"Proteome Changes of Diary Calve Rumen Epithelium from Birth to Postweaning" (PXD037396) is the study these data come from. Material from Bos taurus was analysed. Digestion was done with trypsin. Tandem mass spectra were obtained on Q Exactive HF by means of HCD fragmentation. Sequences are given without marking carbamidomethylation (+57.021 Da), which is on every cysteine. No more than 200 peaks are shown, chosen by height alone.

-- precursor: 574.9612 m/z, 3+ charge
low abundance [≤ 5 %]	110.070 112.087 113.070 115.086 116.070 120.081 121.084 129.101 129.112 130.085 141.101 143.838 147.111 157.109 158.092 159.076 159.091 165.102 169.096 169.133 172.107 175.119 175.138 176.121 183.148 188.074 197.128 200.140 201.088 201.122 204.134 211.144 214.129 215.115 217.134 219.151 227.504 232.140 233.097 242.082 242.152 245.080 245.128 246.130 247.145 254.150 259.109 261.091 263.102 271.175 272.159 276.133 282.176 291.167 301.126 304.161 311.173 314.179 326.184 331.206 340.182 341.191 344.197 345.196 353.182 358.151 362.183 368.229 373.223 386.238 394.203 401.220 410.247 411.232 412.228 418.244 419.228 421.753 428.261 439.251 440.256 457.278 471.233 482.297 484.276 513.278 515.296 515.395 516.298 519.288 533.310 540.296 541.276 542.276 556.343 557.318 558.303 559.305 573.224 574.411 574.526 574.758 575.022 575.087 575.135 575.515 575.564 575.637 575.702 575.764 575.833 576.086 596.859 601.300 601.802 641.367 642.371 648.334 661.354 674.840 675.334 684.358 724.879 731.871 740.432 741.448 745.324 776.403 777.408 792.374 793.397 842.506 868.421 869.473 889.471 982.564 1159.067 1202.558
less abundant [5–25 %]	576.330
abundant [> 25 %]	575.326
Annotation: 147.111: y1, 457.278: y4, 556.343: y5, 741.448: y7, 842.506: y8, 421.753: y8^2+, 601.300: y11^2+, 674.840: y12^2+, 276.133: b2, 129.101: y1-H2O, 130.085: y1-NH3, 440.256: y4-NH3, 259.109: b2-NH3, 120.081: imm(F), 121.084: imm(F) iso1, 601.802: y11^2+ iso1
Suggested sequence: FQVFDEDTGKVPNVK
How sure: strong
Chemical formula: C78H119N19O25; Calculated mass: 1721.8625 Da; Bonds covered: 8 of 14; Protein match: Desmoglein 2 (DSG2, A0AAA9RYG1); Protein positions: 494-508; Protein's organism: Bos taurus